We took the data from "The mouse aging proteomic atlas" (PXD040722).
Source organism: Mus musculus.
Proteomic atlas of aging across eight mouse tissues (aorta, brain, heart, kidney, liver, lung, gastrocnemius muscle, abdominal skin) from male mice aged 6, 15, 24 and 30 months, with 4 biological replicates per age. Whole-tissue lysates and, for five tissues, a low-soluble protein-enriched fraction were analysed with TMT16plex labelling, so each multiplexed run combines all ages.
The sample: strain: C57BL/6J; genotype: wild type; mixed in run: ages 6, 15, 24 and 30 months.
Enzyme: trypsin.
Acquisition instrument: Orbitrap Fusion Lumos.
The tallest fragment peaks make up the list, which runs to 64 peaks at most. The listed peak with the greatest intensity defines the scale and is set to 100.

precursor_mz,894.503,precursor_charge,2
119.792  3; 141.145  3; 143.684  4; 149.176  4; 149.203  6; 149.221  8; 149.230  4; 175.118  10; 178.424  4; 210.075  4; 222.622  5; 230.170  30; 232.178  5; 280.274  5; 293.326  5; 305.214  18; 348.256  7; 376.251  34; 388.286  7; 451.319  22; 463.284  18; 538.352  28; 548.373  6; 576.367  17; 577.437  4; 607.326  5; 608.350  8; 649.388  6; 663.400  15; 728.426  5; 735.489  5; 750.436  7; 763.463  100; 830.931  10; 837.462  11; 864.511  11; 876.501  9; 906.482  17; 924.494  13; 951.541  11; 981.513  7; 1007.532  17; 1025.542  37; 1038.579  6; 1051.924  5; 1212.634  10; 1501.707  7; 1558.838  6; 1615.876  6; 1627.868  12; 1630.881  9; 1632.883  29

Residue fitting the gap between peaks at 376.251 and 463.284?
gap=87.033; residue=serine (S); residue mass=87.032

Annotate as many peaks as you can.
305.21 [cleaved tag]; 348.26 [a(1)]; 376.25 [b(1)]; 451.32 [y(1)]; 463.28 [b(2)]; 538.35 [y(2)]; 548.37 [a(3)]; 576.37 [b(3)]; 649.39 [y(3)-NH3]; 663.40 [b(4)]; 750.44 [b(5)]; 763.46 [y(4)]; 837.46 [b(6)]; 864.51 [y(5)]; 906.48 [b(7)-H2O]; 924.49 [b(7)]; 951.54 [y(6)]; 1007.53 [b(8)-H2O]; 1025.54 [b(8)]; 1038.58 [y(7)]; 1212.63 [y(9)]

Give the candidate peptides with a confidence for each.
#1 [TMTpro]-ASLSSSSTPQSK[TMTpro] (99%)